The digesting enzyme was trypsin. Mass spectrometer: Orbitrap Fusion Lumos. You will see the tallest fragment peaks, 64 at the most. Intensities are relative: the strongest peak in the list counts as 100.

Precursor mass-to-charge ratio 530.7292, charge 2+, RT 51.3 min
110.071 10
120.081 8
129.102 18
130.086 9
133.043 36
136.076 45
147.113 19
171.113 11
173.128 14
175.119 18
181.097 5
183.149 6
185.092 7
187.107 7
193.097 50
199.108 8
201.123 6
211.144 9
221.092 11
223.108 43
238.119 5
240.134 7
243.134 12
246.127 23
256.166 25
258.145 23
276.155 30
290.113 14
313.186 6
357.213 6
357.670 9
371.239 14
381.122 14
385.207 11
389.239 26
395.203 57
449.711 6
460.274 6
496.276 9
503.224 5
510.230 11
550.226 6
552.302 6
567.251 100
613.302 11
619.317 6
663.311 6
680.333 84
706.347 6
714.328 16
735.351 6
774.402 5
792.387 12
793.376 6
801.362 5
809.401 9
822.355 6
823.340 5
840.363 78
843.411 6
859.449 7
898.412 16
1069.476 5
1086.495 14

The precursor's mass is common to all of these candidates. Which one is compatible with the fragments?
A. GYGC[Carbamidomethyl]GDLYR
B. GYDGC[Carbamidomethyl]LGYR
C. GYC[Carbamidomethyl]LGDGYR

C - GYC[Carbamidomethyl]LGDGYR.

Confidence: almost certain, 99%
Peak identities:
* 133.043 = imm. C(cam)
* 136.076 = imm. Y
* 171.113 = LG internal
* 175.119 = y1
* 193.097 = a2
* 221.092 = b2
* 381.122 = b3
* 395.203 = y3
* 510.230 = y4
* 550.226 = y5-NH3
* 567.251 = y5
* 663.311 = y6-NH3
* 680.333 = y6
* 822.355 = y7-H2O
* 823.340 = y7-NH3
* 840.363 = y7